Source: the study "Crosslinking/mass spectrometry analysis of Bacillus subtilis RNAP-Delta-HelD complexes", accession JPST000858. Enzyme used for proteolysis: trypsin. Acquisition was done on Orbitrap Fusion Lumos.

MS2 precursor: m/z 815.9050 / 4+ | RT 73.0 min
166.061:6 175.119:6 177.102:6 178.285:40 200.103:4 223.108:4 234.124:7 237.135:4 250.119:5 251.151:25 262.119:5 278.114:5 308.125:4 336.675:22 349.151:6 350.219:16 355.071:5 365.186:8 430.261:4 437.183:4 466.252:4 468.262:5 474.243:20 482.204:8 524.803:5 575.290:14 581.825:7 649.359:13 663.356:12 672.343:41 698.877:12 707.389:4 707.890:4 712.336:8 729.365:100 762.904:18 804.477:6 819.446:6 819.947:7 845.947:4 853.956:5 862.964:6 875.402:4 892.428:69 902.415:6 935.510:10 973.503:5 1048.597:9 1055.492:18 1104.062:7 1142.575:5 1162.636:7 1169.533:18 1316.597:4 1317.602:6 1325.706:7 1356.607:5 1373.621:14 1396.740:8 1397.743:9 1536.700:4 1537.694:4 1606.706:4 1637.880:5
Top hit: IHVKPTQMIGGYAQLSYGFNYYGPTGNQR
Confidence in the match: 0.99
Calculated monoisotopic mass: 3259.5873 Da
Precursor mass error: +1.1 ppm
Backbone bonds with an ion: 21 of 28
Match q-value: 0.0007
Neutral mass: 3259.591 Da
Fragment matches: 175.119 [y1], 200.103 [internal AQ], 234.124 [internal FN-CO], 237.135 [internal HV], 250.119 [internal NY-CO], 251.151 [b2], 262.119 [internal FN], 278.114 [internal NY], 308.125 [internal SYG], 336.675 [y6^2+], 349.151 [internal GGYA], 350.219 [b3], 365.186 [y7^2+], 466.252 [b13^3+], 468.262 [b8^2+], 474.243 [y4], 482.204 [internal YGFN], 524.803 [b9^2+], 575.290 [y5], 581.825 [b11^2+], 663.356 [b12^2+], 672.343 [y6], 698.877 [b13^2+], 712.336 [y7-NH3], 729.365 [y7], 762.904 [b14^2+], 804.477 [b7], 819.446 [b15^2+], 819.947 [b15^2+ M+1], 853.956 [b16-H2O^2+], 862.964 [b16^2+], 875.402 [y8-NH3], 892.428 [y8], 935.510 [b8], 1048.597 [b9], 1055.492 [y9], 1162.636 [b11], 1169.533 [y10], 1316.597 [y11], 1317.602 [y11 M+1], 1325.706 [b12], 1356.607 [y12-NH3], 1373.621 [y12], 1396.740 [b13], 1397.743 [b13 M+1], 1536.700 [y13], 1537.694 [y13 M+1], 1606.706 [y14-NH3], 1637.880 [b15]